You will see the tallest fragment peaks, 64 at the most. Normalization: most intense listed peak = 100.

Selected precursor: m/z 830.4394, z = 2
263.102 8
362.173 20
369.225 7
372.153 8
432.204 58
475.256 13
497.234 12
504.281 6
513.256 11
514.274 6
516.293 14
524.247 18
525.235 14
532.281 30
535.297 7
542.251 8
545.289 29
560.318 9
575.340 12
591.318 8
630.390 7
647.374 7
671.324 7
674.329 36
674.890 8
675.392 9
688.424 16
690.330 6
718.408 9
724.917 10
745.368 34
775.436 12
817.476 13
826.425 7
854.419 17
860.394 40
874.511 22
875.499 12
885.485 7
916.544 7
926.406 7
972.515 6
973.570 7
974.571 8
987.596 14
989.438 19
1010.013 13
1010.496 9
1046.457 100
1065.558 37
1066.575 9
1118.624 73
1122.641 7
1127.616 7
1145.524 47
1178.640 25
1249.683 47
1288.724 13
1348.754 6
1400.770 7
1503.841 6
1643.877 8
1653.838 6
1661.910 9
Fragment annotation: y5 at 575.340, y6 +L at 688.424, y7 +W at 874.511, y9 +PF at 1118.624, y11 +GL at 1288.724, b4 at 372.153, b6 +GL at 542.251, b6-H2O at 524.247, b6-NH3 at 525.235
Assignment: GENAGLPFWLILDSK [0.90]
Theoretical neutral mass: 1658.8668 Da | Bond coverage: 5 of 14 | Protein match: Thioredoxin family protein (D1632_07040, A0A3M7L9C5) | Protein positions: 104-118 | Taxon: Chryseobacterium nematophagum | Order not shown by the fragments: G1-A4, G5-L6, P7-F8, I11-K15

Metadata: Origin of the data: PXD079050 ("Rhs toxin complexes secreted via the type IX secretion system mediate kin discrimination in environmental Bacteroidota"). Organism of origin: Chryseobacterium nematophagum. Recorded for this sample: material: culture supernatant (secreted proteins); time: overnight culture; extract: TCA precipitation. Digestion was done with trypsin. Data were collected on timsTOF HT.